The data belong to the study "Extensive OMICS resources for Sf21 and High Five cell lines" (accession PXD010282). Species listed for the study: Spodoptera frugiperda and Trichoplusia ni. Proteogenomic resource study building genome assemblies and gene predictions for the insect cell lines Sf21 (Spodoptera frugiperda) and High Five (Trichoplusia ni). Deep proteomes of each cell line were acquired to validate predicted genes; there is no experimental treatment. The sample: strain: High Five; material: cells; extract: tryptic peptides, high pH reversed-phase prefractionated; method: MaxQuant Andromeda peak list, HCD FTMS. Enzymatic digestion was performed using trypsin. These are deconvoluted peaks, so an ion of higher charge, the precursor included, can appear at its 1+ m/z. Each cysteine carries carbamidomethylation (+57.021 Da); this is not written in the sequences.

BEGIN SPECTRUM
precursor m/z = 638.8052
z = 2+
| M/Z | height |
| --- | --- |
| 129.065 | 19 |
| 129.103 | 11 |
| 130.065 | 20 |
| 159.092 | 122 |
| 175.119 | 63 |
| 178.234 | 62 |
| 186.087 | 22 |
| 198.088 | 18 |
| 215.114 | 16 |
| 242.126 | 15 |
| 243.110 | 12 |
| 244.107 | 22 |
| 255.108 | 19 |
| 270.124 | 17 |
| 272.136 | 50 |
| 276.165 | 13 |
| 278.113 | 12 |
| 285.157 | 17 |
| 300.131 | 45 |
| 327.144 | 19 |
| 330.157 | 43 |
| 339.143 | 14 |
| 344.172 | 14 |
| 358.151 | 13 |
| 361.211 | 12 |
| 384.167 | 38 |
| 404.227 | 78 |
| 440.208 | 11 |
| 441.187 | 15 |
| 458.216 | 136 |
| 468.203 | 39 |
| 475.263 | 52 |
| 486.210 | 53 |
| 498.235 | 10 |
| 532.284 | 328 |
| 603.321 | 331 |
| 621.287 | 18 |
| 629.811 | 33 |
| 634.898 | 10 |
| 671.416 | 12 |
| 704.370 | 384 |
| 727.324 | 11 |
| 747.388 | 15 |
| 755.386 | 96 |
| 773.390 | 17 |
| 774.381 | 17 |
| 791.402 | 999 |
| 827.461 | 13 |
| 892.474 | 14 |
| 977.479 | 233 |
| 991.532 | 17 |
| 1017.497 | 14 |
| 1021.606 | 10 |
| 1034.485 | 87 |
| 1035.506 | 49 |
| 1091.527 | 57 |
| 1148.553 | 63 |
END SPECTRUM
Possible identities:
#1 GAGGGWSTAGAGATR (very strong, 99%)
Mods: none | Chemical formula: C52H81N19O19 | Monoisotopic mass: 1275.5956 Da | Error: +0.2 ppm | Intensity explained: 81% | Bond coverage: 12 of 14 | Protein match: Protein CDV3 homolog (LOC113504094, A0A7E5WMP0) | Taxon: Trichoplusia ni | Observed mass: 1275.596 Da | Order not fixed by the main ion series: G1-A2, G12-A13
Assigned peaks: y(9) = 791.402, y(8) = 704.370, y(7) = 603.321, y(6) = 532.284, y(10) = 977.479, a(6) = 458.216, immonium W = 159.092, y(4) = 404.227, y(1) = 175.119, y(13) = 1148.553, y(12) = 1091.527, b(6) = 486.210, y(5) = 475.263, a(5) = 272.136, b(5) = 300.131, b(6)-H2O = 468.203, b(3) = 186.087, internal GW = 244.107, b(2) = 129.065, y(9)-H2O = 773.390, y(9)-NH3 = 774.381, a(4) = 215.114, y(8)-NH3^2+ = 344.172, internal GGGW = 358.151, y(2) = 276.165, b(4) = 243.110, b(9)-H2O = 727.324